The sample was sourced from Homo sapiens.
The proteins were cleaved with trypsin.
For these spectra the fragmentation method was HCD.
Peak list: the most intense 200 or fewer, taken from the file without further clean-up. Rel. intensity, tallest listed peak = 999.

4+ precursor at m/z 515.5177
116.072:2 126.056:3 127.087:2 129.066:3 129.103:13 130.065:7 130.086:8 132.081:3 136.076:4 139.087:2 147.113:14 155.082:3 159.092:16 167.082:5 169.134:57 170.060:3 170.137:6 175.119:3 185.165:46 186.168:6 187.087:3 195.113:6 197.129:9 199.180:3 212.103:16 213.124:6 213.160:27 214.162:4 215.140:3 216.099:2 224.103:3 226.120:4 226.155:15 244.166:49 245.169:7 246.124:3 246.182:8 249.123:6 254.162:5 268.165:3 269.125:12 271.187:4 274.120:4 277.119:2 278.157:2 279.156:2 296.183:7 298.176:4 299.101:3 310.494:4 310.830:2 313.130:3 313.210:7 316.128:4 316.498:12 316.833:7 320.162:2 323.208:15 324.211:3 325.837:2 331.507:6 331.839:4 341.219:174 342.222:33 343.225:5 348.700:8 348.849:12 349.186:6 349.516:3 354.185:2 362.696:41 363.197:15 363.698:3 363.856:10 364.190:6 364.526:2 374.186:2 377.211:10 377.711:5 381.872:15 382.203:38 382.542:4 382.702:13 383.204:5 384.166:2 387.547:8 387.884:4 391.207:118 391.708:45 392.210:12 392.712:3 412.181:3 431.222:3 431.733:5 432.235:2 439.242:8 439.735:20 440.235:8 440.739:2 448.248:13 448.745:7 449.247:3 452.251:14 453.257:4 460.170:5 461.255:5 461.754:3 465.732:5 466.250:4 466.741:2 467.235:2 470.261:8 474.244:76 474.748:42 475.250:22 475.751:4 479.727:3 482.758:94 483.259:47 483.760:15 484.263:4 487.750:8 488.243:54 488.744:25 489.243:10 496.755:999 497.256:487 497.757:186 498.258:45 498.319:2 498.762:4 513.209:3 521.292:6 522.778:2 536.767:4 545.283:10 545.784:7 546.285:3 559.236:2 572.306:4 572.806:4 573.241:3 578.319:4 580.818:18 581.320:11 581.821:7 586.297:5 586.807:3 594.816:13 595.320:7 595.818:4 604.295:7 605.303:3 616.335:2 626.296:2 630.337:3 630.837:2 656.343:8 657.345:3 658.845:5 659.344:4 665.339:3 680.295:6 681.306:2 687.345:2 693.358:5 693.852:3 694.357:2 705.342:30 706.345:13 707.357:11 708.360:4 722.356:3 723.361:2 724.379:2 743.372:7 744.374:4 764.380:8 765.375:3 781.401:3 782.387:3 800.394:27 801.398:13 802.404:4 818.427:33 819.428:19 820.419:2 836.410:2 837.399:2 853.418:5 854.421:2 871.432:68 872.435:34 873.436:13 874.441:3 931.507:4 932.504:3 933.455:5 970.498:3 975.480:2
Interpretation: RRPQGEGPNPVAGSWEPPK (99%)
Modifications: none
Formula: C90H139N29O27
Monoisotopic mass: 2058.0395 Da
Precursor mass error: +1.1 ppm
Backbone bonds with an ion: 15 of 18
Protein: Tumor necrosis factor receptor superfamily member 3 (LTBR, P36941)
Protein positions: 264-282
Species: Homo sapiens
Annotation:
mz,ion
127.087,internal-GP-CO
129.066,internal-AG
129.103,y1-H2O
130.086,y1-NH3
147.113,y1
155.082,internal-GP
159.092,imm W
169.134,internal-PV-CO
170.137,internal-PV-CO M+1
195.113,internal-PP
197.129,internal-PV
212.103,internal-PN
216.099,internal-AGS
226.120,internal-PQ
226.155,y2-H2O
244.166,y2
245.169,y2 M+1
246.124,internal-SW-CO
254.162,internal-RP
268.165,internal-PVA
269.125,internal-GPN
274.120,internal-SW
296.183,b2-NH3
298.176,b5(2+)
313.210,b2
316.128,internal-WE
320.162,y5-NH3(2+)
323.208,y3-H2O
324.211,y3-H2O M+1
331.507,b9(3+)
331.839,b9(3+) M+1
341.219,y3
342.222,y3 M+1
343.225,y3 M+2
354.185,b6-NH3(2+)
362.696,b6(2+)
363.197,b6(2+) M+1
363.698,b6(2+) M+2
363.856,b10(3+)
364.190,b10(3+) M+1
364.526,b10(3+) M+2
382.203,b7-H2O(2+)
382.702,b7-H2O(2+) M+1
383.204,b7-H2O(2+) M+2
391.207,b7(2+)
391.708,b7(2+) M+1
392.210,b7(2+) M+2
392.712,b7(2+) M+3
412.181,internal-PQGE
431.222,b8-NH3(2+)
439.242,internal-RPQG
439.735,b8(2+)
440.235,b8(2+) M+1
440.739,b8(2+) M+2
452.251,y4-H2O
453.257,y4-H2O M+1
470.261,y4
487.750,b9-H2O(2+)
488.243,b9-NH3(2+)
488.744,b9-NH3(2+) M+1
489.243,b9-NH3(2+) M+2
496.755,b9(2+)
497.256,b9(2+) M+1
497.757,b9(2+) M+2
498.258,b9(2+) M+3
521.292,b4-NH3
536.767,b10-NH3(2+)
545.283,b10(2+)
545.784,b10(2+) M+1
546.285,b10(2+) M+2
578.319,b5-NH3
586.297,b11-NH3(2+)
594.816,b11(2+)
595.320,b11(2+) M+1
595.818,b11(2+) M+2
630.337,b12(2+)
630.837,b12(2+) M+1
656.343,y5
657.345,y5 M+1
658.845,b13(2+)
659.344,b13(2+) M+1
693.358,b14-H2O(2+)
707.357,b6-NH3
708.360,b6-NH3 M+1
724.379,b6
743.372,y6
744.374,y6 M+1
764.380,b7-NH3
781.401,b7
782.387,y7-H2O
800.394,y7
801.398,y7 M+1
802.404,y7 M+2
853.418,y8-H2O
854.421,y8-H2O M+1
871.432,y8
872.435,y8 M+1
873.436,y8 M+2
874.441,y8 M+3
970.498,y9
975.480,b9-NH3